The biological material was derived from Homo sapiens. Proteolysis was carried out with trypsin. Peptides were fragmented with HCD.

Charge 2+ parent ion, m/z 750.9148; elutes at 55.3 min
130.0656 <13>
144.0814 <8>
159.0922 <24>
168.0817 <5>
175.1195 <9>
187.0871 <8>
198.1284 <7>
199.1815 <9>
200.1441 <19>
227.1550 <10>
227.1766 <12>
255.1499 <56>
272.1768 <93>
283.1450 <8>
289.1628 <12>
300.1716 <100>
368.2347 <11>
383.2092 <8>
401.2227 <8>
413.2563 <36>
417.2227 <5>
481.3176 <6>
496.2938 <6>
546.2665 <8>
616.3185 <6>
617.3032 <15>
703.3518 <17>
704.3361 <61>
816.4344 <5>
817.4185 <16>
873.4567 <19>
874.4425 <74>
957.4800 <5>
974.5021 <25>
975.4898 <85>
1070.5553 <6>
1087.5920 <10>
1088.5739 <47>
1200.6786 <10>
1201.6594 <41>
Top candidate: WLLLTGISAQ(+0.98)QNR, 0.90; WLLLTGISAQQ(+0.98)NR, 0.10
Positional isomers that this scan does not fully resolve.
PTMs: deamidation on Q10; Molecular formula: C67H109N19O20; Error: +3.6 ppm; Backbone bonds with an ion: 11 of 12; Protein: Clathrin heavy chain 1 (CLTC, Q00610); Protein's organism: Homo sapiens; Order not shown by the fragments: W1-L2
What each peak is under the best match: 175.12 [y_1], 289.16 [y_2], 417.22 [y_3], 546.27 [y_4], 617.30 [y_5], 704.34 [y_6], 817.42 [y_7], 874.44 [y_8], 975.49 [y_9], 1088.57 [y_10], 1201.66 [y_11], 300.17 [b_2], 413.26 [b_3], 957.48 [y_9-H2O], 1070.56 [y_10-H2O], 272.18 [a_2], 199.18 [int(LL-CO)], 227.18 [int(LL)], 159.09 [W immonium]